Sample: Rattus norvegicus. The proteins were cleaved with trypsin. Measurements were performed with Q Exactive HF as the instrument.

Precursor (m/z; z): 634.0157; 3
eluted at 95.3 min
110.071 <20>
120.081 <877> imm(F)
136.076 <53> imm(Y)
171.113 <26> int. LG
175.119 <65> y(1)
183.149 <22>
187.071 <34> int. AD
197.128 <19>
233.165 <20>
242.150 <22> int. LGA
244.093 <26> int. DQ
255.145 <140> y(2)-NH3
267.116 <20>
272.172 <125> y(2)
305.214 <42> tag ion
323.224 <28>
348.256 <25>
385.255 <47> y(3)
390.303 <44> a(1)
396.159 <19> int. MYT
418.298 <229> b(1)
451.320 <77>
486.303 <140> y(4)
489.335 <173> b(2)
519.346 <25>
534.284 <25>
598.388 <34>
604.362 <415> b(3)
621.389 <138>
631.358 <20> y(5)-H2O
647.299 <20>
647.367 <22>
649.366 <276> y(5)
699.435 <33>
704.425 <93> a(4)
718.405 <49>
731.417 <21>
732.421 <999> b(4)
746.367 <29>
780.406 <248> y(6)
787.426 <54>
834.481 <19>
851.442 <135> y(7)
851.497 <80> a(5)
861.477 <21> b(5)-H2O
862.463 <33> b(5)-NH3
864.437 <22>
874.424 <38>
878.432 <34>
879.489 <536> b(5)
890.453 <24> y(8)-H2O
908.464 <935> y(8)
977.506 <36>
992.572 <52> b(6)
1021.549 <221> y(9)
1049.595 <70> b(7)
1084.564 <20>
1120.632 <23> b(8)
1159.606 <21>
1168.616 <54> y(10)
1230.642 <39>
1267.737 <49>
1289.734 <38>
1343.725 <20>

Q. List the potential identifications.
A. [+304.2071]-IADQFLGAMYTLPR
Conf.: very strong, 99%
Probable second peptide in the scan: [+304.2071]-DNIAC[+57.0215]VILTFK[+304.2071]/3 at m/z 634.71, with y(1) 451.320, b(2) 534.284, y(2) 598.388, b(3) 647.367, y(3) 699.435, b(4) 718.405, b(5) 878.432, b(6) 977.506